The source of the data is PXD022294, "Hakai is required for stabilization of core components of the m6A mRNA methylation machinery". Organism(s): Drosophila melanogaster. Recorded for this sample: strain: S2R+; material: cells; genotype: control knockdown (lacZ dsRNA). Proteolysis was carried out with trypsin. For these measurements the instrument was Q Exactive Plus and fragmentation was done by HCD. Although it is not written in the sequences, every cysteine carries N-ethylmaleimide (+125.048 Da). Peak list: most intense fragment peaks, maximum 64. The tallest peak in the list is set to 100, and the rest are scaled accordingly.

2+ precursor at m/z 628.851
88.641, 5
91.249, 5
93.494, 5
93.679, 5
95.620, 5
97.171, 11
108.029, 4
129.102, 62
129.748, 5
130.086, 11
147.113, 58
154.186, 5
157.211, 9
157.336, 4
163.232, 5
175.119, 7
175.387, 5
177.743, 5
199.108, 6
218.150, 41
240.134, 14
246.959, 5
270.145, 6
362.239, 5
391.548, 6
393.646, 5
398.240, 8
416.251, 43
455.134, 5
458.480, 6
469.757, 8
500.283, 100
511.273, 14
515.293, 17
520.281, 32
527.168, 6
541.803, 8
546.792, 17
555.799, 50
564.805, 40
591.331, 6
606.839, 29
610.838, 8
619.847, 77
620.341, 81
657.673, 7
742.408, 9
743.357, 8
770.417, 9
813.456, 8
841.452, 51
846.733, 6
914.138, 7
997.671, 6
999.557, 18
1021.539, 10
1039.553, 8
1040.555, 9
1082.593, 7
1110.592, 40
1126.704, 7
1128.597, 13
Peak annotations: y10++ 500.283, precursor-NH3++ 620.341, precursor-H2O++ 619.847, y1-H2O+ 129.102, y1+ 147.113, b8+ 841.452, b11++ 555.799, y4+ 416.251, y2+ 218.150, b11+ 1110.592, y11++ 564.805, b10++ 520.281, y10+ 999.557, b4+ 515.293, b11-H2O++ 546.792, b2-H2O+ 240.134, b10-H2O++ 511.273, y11+ 1128.597, y1-NH3+ 130.086, b10-H2O+ 1021.539, b10+ 13C 1040.555, y8+ 742.408, b7+ 770.417, b10+ 1039.553, b9++ 469.757, y4-H2O+ 398.240, a8+ 813.456, a11+ 1082.593, int(APT) 270.145, int(PT) 199.108
Best hit: KETRPASAPTAK
Confidence in the match: high
Also possible: n/a
Modifications: none | Monoisotopic mass: 1255.6884 Da | Matched intensity: 80% | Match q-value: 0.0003 | Neutral mass: 1255.687 Da